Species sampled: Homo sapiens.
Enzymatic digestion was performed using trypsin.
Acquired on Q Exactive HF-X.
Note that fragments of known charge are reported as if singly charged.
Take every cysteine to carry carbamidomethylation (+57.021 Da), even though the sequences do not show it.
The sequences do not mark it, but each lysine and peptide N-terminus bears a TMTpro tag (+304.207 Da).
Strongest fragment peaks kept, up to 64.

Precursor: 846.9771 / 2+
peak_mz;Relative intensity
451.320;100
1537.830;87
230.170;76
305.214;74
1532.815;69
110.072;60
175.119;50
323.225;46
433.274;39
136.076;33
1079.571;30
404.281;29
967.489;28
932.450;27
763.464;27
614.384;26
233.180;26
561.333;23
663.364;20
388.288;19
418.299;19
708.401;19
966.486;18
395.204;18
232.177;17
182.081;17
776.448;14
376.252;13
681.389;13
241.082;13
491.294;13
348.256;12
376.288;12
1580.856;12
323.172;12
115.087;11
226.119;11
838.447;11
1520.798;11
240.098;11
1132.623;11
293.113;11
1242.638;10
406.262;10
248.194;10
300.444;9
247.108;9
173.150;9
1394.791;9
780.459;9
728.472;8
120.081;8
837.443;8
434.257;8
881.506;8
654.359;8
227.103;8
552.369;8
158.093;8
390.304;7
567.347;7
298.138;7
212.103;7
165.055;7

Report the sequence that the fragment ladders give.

Precursor m/z = 846.9771, charge = 2+, neutral mass = 1691.940 Da.

Take water plus a proton (19.018) as the start and read the y series from the C-terminus:
y1 451.320: +432.302 = K(+304.21)
y2 614.384: +163.064 = Y
y ion 1132.623: +518.239 = a gap that this step does not resolve
Gap from the last y ion to MH+: 560.32 = perhaps Q + Q, after taking off the terminal +304.21

Starting from a proton (1.007), the b series reads from the N-terminus:
b1 433.274: +432.267 = Q with the terminal +304.21
b2 561.333: +128.059 = Q
b3 708.401: +147.068 = F
b4 837.443: +129.042 = E
b5 966.486: +129.043 = E
b6 1079.571: +113.085 = L/I
b7 1242.638: +163.067 = Y
What is left from the last b ion to MH+ less water: 432.30 = K(+304.21)

Calculated mass 1691.938 Da; matched peptide QQFEELYK. The steps do not tell L from I, so the letters chosen there are not shown by the ladders.

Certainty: very strong
Peak labels: 451.320 = y1, 614.384 = y2, 1132.623 = y6, 433.274 = b1, 561.333 = b2, 708.401 = b3, 837.443 = b4, 966.486 = b5, 1079.571 = b6, 1242.638 = b7, 120.081 = imm F, 136.076 = imm Y, 305.214 = cleaved tag